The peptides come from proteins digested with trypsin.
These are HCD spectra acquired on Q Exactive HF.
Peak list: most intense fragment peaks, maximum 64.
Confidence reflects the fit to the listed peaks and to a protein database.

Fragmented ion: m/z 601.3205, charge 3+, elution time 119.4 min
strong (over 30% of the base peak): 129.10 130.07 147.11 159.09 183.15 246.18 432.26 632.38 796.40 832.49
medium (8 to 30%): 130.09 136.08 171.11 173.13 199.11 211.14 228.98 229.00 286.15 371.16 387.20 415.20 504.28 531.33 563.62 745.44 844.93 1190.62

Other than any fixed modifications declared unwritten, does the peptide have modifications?
Yes, it carries deamidation on N7.

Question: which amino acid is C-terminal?
That is lysine (K).

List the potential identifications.
LPTGDKN[Deamidated]GWSLTVWVK
Match probability: 95%

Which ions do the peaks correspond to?
129.10 -> y1-H2O; 130.09 -> y1-NH3; 147.11 -> y1; 159.09 -> imm(W); 171.11 -> int(PT-CO); 183.15 -> a2; 199.11 -> int(PT); 211.14 -> b2; 246.18 -> y2; 286.15 -> int(VW); 371.16 -> int(PTGD); 387.20 -> int(WSL); 432.26 -> y3; 531.33 -> y4; 563.62 -> y15+++; 632.38 -> y5; 832.49 -> y7; 844.93 -> y15++; 1190.62 -> y10